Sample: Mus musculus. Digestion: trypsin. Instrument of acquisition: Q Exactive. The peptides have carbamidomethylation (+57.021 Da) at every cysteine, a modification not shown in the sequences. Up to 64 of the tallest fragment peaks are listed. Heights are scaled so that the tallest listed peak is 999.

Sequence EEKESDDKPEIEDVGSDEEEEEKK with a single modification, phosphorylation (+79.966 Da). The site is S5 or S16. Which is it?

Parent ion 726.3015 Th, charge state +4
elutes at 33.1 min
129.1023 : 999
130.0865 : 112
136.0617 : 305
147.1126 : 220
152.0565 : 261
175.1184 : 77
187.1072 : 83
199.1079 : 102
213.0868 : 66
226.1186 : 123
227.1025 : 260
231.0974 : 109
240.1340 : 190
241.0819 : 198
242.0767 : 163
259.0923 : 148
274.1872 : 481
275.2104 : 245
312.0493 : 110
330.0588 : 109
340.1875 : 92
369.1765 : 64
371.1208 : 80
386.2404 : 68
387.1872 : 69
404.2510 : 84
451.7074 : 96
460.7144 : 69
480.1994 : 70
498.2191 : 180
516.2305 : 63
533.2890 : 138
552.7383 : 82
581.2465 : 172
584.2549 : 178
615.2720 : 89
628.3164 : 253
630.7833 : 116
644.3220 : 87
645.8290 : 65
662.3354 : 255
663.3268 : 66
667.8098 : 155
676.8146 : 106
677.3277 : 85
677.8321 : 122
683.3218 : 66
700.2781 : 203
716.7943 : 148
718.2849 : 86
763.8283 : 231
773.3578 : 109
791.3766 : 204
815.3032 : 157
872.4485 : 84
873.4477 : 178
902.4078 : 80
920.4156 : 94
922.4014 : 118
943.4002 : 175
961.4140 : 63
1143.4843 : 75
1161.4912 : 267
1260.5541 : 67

Take b6 at 718.2849 and b8 at 961.4140: this evidence fits S16 and not S5. S16 bears the modification, and the peptide is EEKESDDKPEIEDVGS[Phospho]DEEEEEKK.

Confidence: 0.99
Ion assignments:
| m/z | ion |
|---|---|
| 129.1023 | y1-H2O |
| 130.0865 | y1-NH3 |
| 147.1126 | y1 |
| 199.1079 | internal PE-CO |
| 227.1025 | internal PE |
| 231.0974 | a2 |
| 241.0819 | b2-H2O |
| 259.0923 | b2 |
| 275.2104 | y2 |
| 340.1875 | internal PEI |
| 369.1765 | b3-H2O |
| 386.2404 | y3-H2O |
| 387.1872 | b3 |
| 404.2510 | y3 |
| 451.7074 | y7-H2O^2 |
| 460.7144 | y7^2 |
| 498.2191 | b4-H2O |
| 516.2305 | b4 |
| 533.2890 | y4 |
| 552.7383 | y9-H3PO4^2 |
| 581.2465 | y10-H3PO4^2 |
| 584.2549 | internal PEIED |
| 630.7833 | y11-H3PO4^2 |
| 644.3220 | y5-H2O |
| 662.3354 | y5 |
| 683.3218 | internal PEIEDV |
| 700.2781 | b6-H2O |
| 718.2849 | b6 |
| 763.8283 | b13-H2O^2 |
| 791.3766 | y6 |
| 815.3032 | b7-H2O |
| 902.4078 | y7-H2O |
| 920.4156 | y7 |
| 922.4014 | y16-H3PO4^2 |
| 943.4002 | b8-H2O |
| 961.4140 | b8 |
| 1161.4912 | y10-H3PO4 |
| 1260.5541 | y11-H3PO4 |